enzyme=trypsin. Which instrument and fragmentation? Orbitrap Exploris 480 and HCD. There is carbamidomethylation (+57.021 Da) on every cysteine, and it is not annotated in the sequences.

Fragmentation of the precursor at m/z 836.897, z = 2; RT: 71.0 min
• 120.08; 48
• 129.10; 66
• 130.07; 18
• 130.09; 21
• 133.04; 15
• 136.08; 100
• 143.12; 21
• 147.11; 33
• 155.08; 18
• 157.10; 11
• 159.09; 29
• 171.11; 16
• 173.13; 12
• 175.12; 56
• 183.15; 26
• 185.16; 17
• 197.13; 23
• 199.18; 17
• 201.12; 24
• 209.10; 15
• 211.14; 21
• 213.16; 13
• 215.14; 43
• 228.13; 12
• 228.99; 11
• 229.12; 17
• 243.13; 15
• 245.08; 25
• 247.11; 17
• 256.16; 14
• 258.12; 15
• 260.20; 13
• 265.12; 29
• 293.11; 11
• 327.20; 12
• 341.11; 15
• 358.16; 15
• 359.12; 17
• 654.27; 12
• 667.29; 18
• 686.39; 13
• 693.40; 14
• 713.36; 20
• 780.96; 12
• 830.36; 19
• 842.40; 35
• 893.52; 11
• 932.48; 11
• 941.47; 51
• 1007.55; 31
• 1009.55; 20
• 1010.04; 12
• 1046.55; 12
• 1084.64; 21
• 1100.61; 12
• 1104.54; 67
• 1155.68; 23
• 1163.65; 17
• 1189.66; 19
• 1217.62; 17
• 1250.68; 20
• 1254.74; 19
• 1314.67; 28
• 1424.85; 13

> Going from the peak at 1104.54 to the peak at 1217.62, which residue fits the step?
Peak-to-peak difference 113.08; matches leucine or isoleucine (L/I), residue mass 113.08.

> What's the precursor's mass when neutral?
It is 1671.779 Da, since (m/z − 1.00728) × 2 gives that value.

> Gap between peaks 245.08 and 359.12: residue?
For a gap of 114.04, the match is asparagine (N), with residue mass 114.04.

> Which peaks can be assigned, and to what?
m/z 175.12: y1 +R
m/z 713.36: y5
m/z 842.40: y6 +E
m/z 941.47: y7 +V
m/z 1104.54: y8 +Y
m/z 1217.62: y9 +L
m/z 1314.67: y10 +P
m/z 245.08: b2 +ED
m/z 359.12: b3 +N
m/z 341.11: b3-H2O
m/z 120.08: Imm-F
m/z 136.08: Imm-Y

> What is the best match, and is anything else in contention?
EDNPLYVEYFIDR, probability 0.99

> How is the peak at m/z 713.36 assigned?
Ion: y5. m/z: 713.36. Corresponds to the last 5 residues (YFIDR), charge 1+.